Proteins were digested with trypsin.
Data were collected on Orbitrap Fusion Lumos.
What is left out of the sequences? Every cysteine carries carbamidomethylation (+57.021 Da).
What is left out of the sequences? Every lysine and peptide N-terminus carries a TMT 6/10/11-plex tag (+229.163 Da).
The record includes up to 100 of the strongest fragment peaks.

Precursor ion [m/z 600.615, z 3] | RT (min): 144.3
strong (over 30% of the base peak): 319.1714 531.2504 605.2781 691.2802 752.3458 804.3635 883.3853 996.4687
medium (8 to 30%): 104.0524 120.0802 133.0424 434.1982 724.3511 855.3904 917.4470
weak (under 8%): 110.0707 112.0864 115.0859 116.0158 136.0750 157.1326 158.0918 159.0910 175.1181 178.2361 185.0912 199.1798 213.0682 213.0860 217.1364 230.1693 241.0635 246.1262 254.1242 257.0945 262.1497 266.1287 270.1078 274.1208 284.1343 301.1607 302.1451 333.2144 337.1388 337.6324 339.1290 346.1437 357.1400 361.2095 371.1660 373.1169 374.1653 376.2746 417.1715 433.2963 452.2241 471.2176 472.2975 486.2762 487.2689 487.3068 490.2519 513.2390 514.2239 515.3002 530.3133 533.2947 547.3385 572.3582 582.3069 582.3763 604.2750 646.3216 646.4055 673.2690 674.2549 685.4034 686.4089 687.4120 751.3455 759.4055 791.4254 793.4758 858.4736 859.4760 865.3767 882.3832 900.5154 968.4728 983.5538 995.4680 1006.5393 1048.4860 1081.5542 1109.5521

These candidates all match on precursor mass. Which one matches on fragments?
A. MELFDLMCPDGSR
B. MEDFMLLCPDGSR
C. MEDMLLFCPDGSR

Choice B (MEDFMLLCPDGSR). How many b and y ions match? 11 for A, 18 for B and 12 for C.

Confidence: confident, 99%
Matched peaks: immonium M at 104.0524; immonium R-NH3 at 112.0864; immonium F at 120.0802; immonium C(cam) at 133.0424; y1-NH3 at 158.0918; y1 at 175.1181; int. PD-CO at 185.0912; int. PD at 213.0860; whole tag at 230.1693; int. LC-CO at 246.1262; y2 at 262.1497; y5++ at 266.1287; int. PDG at 270.1078; int. LC at 274.1208; y3-H2O at 301.1607; y3-NH3 at 302.1451; y3 at 319.1714; a1 at 333.2144; y6-H2O++ at 337.1388; y6-NH3++ at 337.6324; y6++ at 346.1437; int. PDGS at 357.1400; b1 at 361.2095; int. CPD at 373.1169; y4-NH3 at 417.1715; y4 at 434.1982; b2 at 490.2519; y5-H2O at 513.2390; y5-NH3 at 514.2239; y5 at 531.2504; b3 at 605.2781; y6-H2O at 673.2690; y6-NH3 at 674.2549; y6 at 691.2802; a4 at 724.3511; b4 at 752.3458; y7 at 804.3635; a5 at 855.3904; b5-H2O at 865.3767; b5 at 883.3853; y8 at 917.4470; a6 at 968.4728; b6 at 996.4687; y9 at 1048.4860; a7 at 1081.5542; b7 at 1109.5521